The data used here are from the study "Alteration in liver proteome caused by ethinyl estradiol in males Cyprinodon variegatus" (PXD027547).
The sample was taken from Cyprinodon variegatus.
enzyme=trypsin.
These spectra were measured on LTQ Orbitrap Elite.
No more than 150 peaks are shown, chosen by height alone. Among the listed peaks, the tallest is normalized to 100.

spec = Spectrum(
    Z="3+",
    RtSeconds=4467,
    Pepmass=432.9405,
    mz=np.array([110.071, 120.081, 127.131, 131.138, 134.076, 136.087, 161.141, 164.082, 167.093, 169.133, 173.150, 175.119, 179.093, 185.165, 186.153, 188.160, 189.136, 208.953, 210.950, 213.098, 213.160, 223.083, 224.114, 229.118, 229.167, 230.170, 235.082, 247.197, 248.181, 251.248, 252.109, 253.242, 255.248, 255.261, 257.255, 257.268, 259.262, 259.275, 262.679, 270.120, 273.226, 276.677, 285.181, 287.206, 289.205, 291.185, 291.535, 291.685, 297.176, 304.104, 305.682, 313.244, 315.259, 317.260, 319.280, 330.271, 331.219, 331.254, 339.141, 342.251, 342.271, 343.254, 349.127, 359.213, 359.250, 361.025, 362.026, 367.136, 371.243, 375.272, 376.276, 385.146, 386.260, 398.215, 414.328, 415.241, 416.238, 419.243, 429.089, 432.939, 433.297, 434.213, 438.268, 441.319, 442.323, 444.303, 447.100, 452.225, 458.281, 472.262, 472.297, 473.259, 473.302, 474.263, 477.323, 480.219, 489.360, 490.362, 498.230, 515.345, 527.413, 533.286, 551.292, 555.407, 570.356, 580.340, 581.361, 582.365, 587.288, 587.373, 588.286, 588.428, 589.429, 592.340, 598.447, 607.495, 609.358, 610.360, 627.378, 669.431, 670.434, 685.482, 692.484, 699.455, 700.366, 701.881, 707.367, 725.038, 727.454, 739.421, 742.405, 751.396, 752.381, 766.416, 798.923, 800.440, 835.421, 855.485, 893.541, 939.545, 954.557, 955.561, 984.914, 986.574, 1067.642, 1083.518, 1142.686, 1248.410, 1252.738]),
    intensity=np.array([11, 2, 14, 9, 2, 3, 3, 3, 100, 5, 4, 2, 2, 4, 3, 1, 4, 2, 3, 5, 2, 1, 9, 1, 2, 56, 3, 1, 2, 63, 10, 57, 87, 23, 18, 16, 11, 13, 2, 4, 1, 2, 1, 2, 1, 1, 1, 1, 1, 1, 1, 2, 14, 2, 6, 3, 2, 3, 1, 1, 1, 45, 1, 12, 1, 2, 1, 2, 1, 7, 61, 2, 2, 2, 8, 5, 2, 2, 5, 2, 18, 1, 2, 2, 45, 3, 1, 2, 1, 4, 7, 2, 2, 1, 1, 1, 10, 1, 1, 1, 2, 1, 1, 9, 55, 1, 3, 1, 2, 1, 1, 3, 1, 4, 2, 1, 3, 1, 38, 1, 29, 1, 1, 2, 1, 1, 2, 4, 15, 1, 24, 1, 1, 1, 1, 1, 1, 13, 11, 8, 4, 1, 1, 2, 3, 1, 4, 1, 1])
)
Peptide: (tmt)-LVIDGH(cam)K(tmt)
Conf.: fairly high
Mods: a TMT 6/10/11-plex tag on the N-terminus, carbamidomethylation on H6 and a TMT 6/10/11-plex tag on K7; Calculated mass: 1295.7967 Da; Share of listed intensity explained: 41%; Backbone bonds with an ion: 6 of 6; From protein: Glyceraldehyde-3-phosphate dehydrogenase (A0A3Q2G876); Location: 65-71; Protein's organism: Cyprinodon variegatus; Precursor neutral mass: 1295.800 Da
Interpreted peaks: y1 at 376.276 | cleaved tag at 230.170 | y2 at 570.356 | b1 at 343.254 | b2 at 442.323 | y3 at 627.378 | b4 at 670.434 | y4 at 742.405 | b5 at 727.454 | tag reporter at 127.131 | a1 at 315.259 | y5 at 855.485 | immonium H at 110.071 | tag reporter at 131.138 | b3 at 555.407 | a2 at 414.328 | y6 at 954.557 | precursor³⁺ at 432.939 | a3 at 527.413 | y5-H2O²⁺ at 419.243 | internal DGH(cam) at 367.136 | a5 at 699.455 | internal IDGH(cam) at 480.219 | y1-NH3 at 359.250 | y6 M+1 at 955.561 | y3-NH3²⁺ at 305.682